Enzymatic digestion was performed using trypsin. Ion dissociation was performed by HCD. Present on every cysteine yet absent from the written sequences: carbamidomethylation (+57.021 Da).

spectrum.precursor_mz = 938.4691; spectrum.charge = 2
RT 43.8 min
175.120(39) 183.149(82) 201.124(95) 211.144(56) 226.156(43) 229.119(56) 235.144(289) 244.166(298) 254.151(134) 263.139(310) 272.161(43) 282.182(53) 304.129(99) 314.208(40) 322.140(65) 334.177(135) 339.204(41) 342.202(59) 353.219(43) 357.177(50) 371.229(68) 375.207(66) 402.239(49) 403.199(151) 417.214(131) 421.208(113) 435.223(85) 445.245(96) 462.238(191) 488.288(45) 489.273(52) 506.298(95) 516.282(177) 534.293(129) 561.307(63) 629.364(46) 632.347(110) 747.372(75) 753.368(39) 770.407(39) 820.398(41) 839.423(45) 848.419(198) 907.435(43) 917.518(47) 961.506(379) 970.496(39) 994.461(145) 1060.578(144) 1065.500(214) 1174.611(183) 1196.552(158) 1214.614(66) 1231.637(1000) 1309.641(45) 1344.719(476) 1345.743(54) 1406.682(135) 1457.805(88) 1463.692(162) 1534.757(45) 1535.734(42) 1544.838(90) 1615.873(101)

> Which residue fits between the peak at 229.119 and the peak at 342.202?
Peak-to-peak difference 113.083; matches leucine or isoleucine (L/I), residue mass 113.084.

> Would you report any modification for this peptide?
None to report.

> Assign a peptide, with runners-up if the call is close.
LDIAGPLMASSFSTYFR (99%)

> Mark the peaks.
175.120 (y1 +R) | 820.398 (y6) | 907.435 (y7 +S) | 994.461 (y8 +S) | 1065.500 (y9 +A) | 1196.552 (y10 +M) | 1309.641 (y11 +L) | 1406.682 (y12 +P) | 1463.692 (y13 +G) | 1534.757 (y14 +A) | 229.119 (b2 +LD) | 342.202 (b3 +I) | 201.124 (a2) | 314.208 (a3)

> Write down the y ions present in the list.
y1, y6, y7, y8, y9, y10, y11, y12, y13 and y14.

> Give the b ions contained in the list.
b2 and b3.

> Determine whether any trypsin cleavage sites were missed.
No, none.